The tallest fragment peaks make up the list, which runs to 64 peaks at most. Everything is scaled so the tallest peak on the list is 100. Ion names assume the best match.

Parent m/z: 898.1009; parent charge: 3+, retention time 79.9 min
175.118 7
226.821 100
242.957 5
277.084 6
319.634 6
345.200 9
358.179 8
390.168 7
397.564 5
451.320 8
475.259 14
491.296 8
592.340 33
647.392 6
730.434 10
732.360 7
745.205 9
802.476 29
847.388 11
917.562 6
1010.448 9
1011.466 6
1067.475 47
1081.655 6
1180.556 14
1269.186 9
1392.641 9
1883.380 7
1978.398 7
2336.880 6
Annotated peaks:
y1: 175.118
M(ox)E internal: 277.084
PIM(ox) internal: 358.179
M(ox)EI internal: 390.168
b1: 491.296
b2: 592.340
y6: 732.360
b4: 802.476
y7: 847.388
y8: 1010.448
y9: 1067.475
y10: 1180.556
y12-CH4SO: 1392.641
Sequences that fit:
* (tmtpro)-WTPIM(ox)STVM(ox)EIGYDNVESQR (confidence 0.90)
Monoisotopic mass: 2691.2845 Da; Error: -1.3 ppm; Intensity explained: 48%

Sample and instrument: The proteins had been digested by trypsin. Which instrument? Orbitrap Fusion Lumos.